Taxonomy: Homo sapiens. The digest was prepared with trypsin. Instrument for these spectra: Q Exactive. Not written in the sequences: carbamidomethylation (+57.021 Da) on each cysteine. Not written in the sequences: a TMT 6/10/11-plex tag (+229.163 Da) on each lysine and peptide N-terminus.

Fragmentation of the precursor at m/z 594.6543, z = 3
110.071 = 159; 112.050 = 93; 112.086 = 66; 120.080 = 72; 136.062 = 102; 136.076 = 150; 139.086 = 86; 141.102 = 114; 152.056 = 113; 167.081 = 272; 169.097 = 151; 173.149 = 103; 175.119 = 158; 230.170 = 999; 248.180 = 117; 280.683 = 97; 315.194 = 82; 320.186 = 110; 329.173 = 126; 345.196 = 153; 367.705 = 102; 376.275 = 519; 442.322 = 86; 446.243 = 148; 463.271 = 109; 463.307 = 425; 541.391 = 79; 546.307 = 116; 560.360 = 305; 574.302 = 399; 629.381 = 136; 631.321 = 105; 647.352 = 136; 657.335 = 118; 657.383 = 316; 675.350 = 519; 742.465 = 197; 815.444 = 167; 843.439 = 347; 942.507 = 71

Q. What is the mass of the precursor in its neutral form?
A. It comes to 1780.941 Da, via (m/z − 1.00728) × 3.

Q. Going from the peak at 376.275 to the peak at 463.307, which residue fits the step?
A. The residue mass of serine (S) is 87.032, which matches the gap of 87.032.

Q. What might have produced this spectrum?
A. DTQTPAVLS[Phospho]PSK - 99%

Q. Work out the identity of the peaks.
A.
| m/z | ion |
|---|---|
| 376.28 | y1 |
| 463.31 | y2 |
| 560.36 | y3 |
| 280.68 | y3^2+ |
| 345.20 | b1 |
| 446.24 | b2 |
| 574.30 | b3 |
| 675.35 | b4 |
| 843.44 | b6 |
| 942.51 | b7 |
| 629.38 | y4-98 |
| 315.19 | y4-98^2+ |
| 742.47 | y5-98 |
| 657.34 | b4-18 |
| 546.31 | a3 |
| 647.35 | a4 |
| 815.44 | a6 |
| 141.10 | int(PA-28) |
| 169.10 | int(PA) |
| 230.17 | cleaved tag |

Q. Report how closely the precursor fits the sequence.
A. By calculation the m/z is 594.6532, which means an error of +1.8 ppm.

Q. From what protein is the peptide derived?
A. 28S rRNA (cytosine(4447)-C(5))-methyltransferase (NOP2, P46087), residues 724 to 735.

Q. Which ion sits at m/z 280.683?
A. The peak at m/z 280.683 belongs to y3^2+, i.e. the last 3 residues (PSK), charge 2+.